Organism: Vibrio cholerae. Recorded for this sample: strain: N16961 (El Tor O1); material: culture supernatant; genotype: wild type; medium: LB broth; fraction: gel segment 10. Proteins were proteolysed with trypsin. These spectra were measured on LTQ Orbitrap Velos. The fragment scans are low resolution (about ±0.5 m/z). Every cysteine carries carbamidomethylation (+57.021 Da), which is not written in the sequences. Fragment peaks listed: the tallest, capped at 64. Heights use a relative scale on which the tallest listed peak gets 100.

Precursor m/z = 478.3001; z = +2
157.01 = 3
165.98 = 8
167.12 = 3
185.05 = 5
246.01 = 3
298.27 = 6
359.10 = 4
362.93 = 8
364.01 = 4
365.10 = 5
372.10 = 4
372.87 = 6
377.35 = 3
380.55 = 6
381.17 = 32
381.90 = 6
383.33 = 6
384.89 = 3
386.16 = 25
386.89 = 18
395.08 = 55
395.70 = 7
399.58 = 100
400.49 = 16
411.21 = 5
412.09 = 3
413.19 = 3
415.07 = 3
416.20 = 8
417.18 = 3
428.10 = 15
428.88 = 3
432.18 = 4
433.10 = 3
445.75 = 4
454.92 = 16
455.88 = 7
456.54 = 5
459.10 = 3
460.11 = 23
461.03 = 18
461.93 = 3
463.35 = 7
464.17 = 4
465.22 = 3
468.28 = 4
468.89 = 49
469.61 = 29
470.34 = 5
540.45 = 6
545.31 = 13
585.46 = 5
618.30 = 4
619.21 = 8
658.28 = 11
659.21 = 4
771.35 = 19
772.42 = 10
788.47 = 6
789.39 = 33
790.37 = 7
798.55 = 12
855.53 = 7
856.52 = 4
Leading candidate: LAILEGIAR (99%)
Calculated mass: 954.5862 Da; Error: -0.6 ppm; Bonds covered: 6 of 8; Precursor neutral mass: 954.586 Da
Peak annotations: 185.05 b2; 246.01 y2; 298.27 b3; 359.10 y3; 386.16 y7²⁺; 411.21 b4; 416.20 y4; 417.18 y4 iso1; 468.89 precursor-H2O²⁺; 540.45 b5; 545.31 y5; 658.28 y6; 659.21 y6 iso1; 771.35 y7; 772.42 y7 iso1